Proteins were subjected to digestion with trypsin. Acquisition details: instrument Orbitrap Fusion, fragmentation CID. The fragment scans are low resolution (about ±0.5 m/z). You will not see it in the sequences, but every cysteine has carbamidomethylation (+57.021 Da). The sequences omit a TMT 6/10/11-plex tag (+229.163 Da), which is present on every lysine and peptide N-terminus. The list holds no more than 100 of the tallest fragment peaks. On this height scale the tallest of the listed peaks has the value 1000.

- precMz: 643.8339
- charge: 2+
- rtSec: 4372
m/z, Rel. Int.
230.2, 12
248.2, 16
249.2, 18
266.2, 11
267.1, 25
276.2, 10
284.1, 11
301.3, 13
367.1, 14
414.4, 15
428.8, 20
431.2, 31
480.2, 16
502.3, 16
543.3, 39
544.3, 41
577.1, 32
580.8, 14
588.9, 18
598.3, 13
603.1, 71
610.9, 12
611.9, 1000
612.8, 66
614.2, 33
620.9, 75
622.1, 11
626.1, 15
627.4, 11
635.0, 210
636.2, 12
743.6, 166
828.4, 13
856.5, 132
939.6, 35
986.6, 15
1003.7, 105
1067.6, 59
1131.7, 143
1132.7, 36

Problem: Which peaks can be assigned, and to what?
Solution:
| m/z | ion |
|---|---|
| 431.2 | y3 |
| 544.3 | y4 |
| 543.3 | b3 |
| 614.2 | b4 |
| 743.6 | b5 |
| 856.5 | b6 |
| 1003.7 | b7 |
| 1131.7 | b8 |
| 267.1 | y2-NH3 |
| 635.0 | precursor-H2O^2 |
| 1132.7 | b8 isotope |

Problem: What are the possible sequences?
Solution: ALEAEIM(ox)QH 99%

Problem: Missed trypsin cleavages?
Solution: No, none.

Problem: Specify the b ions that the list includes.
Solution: b3, b4, b5, b6, b7 and b8.

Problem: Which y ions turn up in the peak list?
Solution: y3 and y4.

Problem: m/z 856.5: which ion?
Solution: The peak at m/z 856.5 comes from b6, that is, the first 6 residues (ALEAEI), charge 1+.